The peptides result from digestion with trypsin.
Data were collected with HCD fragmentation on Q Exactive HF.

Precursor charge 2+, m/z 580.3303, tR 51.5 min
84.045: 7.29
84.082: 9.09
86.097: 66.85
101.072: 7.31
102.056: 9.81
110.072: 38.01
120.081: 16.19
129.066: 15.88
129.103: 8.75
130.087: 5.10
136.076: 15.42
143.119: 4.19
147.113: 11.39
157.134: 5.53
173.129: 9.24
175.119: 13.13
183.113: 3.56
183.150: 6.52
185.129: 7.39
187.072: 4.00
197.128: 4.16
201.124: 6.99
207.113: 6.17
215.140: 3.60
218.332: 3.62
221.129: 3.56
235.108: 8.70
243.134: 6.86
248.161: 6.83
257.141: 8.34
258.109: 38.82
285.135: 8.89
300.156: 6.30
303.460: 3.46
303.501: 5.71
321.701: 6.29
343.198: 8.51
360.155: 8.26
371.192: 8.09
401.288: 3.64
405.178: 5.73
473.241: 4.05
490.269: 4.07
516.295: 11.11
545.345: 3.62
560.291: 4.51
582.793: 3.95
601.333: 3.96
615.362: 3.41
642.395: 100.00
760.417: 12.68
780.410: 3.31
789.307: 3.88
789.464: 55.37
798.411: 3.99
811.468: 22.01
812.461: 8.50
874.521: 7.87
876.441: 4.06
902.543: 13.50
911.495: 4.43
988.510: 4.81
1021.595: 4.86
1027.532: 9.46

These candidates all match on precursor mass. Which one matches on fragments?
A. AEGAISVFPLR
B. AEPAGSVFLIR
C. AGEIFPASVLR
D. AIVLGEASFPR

Option C.

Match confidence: 0.99
Fragment ions: {"175.12": "y1+", "545.35": "y5+", "642.40": "y6+", "321.70": "y6++", "789.46": "y7+", "902.54": "y8+", "516.30": "y9++", "129.07": "b2+", "258.11": "b3+", "371.19": "b4+", "101.07": "a2+", "343.20": "a4+", "187.07": "int(GE)", "215.14": "int(EI-CO)", "243.13": "int(EI)", "300.16": "int(GEI)", "84.05": "imm. E-H2O", "86.10": "imm. L/I", "102.06": "imm. E", "120.08": "imm. F"}
Apparently also in the isolation window: HFELLSALTK [z=2] - y1+ 147.11, y2+ 248.16, b2+ 285.14, b7+ 798.41, y8+ 874.52, b8+ 911.50, y9+ 1021.60